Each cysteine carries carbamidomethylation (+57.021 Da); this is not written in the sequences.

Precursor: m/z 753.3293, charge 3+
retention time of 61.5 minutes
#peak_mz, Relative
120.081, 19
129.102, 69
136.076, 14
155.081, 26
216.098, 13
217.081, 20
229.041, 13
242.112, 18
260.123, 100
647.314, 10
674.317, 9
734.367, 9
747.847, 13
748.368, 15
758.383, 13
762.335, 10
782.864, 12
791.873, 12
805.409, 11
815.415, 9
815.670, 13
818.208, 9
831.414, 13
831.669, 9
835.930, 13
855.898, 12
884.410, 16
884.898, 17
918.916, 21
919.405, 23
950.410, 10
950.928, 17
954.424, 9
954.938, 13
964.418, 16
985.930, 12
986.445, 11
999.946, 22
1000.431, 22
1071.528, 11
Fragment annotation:
120.081: imm F
242.112: y3-H2O
260.123: y3
674.317: b10++
747.847: b11++
782.864: b12-NH3++
855.898: b13++
884.410: b14++
964.418: b15++
999.946: b16++
1071.528: b8
Sequences that fit: {"KINHCRFDEFFSEGCAPGS": 0.90}
Modifications: only the fixed ones | Chemical formula: C97H140N28O31S2 | Theoretical neutral mass: 2256.9681 Da | Share of listed intensity explained: 35% | Cleavages seen: 7 of 18 | From protein: Serotransferrin (TF, P02787) | Taxon: Homo sapiens | Residues whose order the peaks leave open: K1-D8, E9-F10, S12-E13, P17-S19

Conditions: This one is from Homo sapiens. Sample details: material: frontal cortex; clinical group: Alzheimer's disease. Digestion: Lys-N. MS/MS on Orbitrap Eclipse, fragmentation by HCD.